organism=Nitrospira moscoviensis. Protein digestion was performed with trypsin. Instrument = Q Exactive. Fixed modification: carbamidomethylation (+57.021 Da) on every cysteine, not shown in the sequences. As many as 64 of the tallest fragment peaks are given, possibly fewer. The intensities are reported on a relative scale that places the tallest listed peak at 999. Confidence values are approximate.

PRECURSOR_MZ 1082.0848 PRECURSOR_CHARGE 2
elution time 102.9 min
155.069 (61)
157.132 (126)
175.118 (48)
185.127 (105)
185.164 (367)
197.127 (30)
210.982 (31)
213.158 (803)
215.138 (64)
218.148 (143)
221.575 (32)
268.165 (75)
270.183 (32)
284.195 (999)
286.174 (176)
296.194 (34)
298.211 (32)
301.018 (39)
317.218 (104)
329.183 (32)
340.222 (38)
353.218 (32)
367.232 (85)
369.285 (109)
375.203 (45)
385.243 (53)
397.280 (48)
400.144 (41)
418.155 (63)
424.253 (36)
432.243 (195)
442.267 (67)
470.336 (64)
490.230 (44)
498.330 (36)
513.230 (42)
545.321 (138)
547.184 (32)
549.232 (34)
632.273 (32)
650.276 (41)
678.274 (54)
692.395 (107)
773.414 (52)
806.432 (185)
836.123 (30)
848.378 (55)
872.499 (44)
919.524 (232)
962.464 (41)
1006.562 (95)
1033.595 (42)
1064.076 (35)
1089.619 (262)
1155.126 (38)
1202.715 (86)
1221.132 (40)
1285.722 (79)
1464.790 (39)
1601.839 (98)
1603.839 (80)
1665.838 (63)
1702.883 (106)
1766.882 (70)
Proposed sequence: VIAITGGSDM(ox)IGILNFLDVAK
How sure: confident, 99%
Other contenders: -
Elemental formula: C97H163N23O30S | Theoretical neutral mass: 2162.1657 Da | Precursor mass error: -4.9 ppm | Intensity explained: 75% | Bonds covered: 14 of 20 | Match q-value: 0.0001 | Protein: Signal transduction response regulator, receiver domain (NITMOv2_0172, A0A0K2G7M4) | Residues: 76-96 | Observed mass: 2162.155 Da | Order taken from the database: V1-I2, G6-S8, D9-M10, G12-I13, A20-K21
Peak labels: 218.148 -> y2; 317.218 -> y3; 432.243 -> y4; 545.321 -> y5; 692.395 -> y6; 806.432 -> y7; 919.524 -> y8; 1089.619 -> y10; 1202.715 -> y11; 1464.790 -> y13; 1665.838 -> y16; 1766.882 -> y17; 213.158 -> b2; 284.195 -> b3; 397.280 -> b4; 498.330 -> b5; 1702.883 -> y17-CH4SO; 1601.839 -> b16-NH3; 185.164 -> a2; 369.285 -> a4; 157.132 -> internal IA-CO; 185.127 -> internal IA; 197.127 -> internal IT-H2O; 215.138 -> internal IT; 268.165 -> internal AIT-H2O; 286.174 -> internal AIT; 298.211 -> internal IAI; 329.183 -> internal ITGG; 375.203 -> internal LNF; 490.230 -> internal NFLD